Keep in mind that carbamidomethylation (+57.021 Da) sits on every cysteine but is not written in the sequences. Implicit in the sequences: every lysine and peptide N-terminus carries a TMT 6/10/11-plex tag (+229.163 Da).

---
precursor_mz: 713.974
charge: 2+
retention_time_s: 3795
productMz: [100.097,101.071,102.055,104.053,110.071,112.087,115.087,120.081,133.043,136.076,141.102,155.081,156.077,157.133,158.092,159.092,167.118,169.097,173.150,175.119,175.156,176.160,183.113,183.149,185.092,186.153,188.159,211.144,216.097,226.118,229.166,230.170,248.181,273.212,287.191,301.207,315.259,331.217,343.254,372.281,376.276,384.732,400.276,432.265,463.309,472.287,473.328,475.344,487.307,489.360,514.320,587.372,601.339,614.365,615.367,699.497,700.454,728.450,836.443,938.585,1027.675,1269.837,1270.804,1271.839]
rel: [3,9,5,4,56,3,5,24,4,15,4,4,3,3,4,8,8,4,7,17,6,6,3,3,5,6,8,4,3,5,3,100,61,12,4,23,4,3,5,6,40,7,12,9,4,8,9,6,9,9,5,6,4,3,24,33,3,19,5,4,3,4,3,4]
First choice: AVSQIPLLK - 99%
Formula: C61[13C]8H121N13[15N]2O16 | Calculated monoisotopic mass: 1425.9325 Da | Explained intensity: 45% | Bond coverage: 7 of 8 | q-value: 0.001 | Protein match: Ubiquitin-fold modifier-conjugating enzyme 1 (UFC1, I3KZ04) | Species: Oreochromis niloticus | Precursor neutral mass: 1425.933 Da
Peak assignments: 230.17 tag ion, 376.28 y1, 699.50 y4, 615.37 b4, 301.21 b1, 728.45 b5, 273.21 a1, 400.28 b2, 489.36 y2, 101.07 imm. Q, 487.31 b3, 372.28 a2, 587.37 a4, 938.59 b7, 700.45 a5, 1027.68 y7

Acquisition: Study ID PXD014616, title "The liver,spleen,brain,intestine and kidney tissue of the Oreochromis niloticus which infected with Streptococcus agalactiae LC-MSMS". The sample was sourced from Oreochromis niloticus niloticus. The sample: fraction: 10. The protease here was trypsin. Mass spectrometer Q Exactive, fragmentation HCD.